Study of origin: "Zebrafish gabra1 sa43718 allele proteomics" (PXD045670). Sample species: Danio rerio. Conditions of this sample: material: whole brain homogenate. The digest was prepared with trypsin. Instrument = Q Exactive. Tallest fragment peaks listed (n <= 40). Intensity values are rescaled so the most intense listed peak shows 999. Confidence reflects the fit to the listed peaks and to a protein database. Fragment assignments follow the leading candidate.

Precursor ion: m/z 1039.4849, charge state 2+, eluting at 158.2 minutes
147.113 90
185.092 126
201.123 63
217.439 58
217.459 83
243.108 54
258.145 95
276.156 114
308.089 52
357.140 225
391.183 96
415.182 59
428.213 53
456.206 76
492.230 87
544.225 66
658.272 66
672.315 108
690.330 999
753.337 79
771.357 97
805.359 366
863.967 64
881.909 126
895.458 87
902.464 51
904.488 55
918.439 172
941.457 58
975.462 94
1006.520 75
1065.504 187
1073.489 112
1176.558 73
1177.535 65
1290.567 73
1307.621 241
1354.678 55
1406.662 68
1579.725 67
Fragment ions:
- 147.113: y1+
- 276.156: y2+
- 391.183: y3+
- 492.230: y4+
- 690.330: y6+
- 805.359: y7+
- 918.439: y8+
- 1065.504: y9+
- 1307.621: y11+
- 1406.662: y12+
- 881.909: y16++
- 201.123: b2+
- 771.357: b8+
- 258.145: y2-H2O+
- 672.315: y6-H2O+
- 1176.558: y10-NH3+
- 753.337: b8-H2O+
- 185.092: int PS
- 243.108: int NQ
- 357.140: int DPSG
- 415.182: int DPTT
- 456.206: int PSGDV
- 544.225: int PTTDE
Likeliest peptide: ISDPSGDVNQFIDPTTDEK [0.99]
Mods: none; Elemental formula: C88H136N22O36; Monoisotopic mass: 2076.9488 Da; Explained intensity: 76%; Source protein: Plectin (pleca, A0A8M9P1W1); Residues: 4039-4057; Taxon: Danio rerio; Precursor neutral mass: 2076.955 Da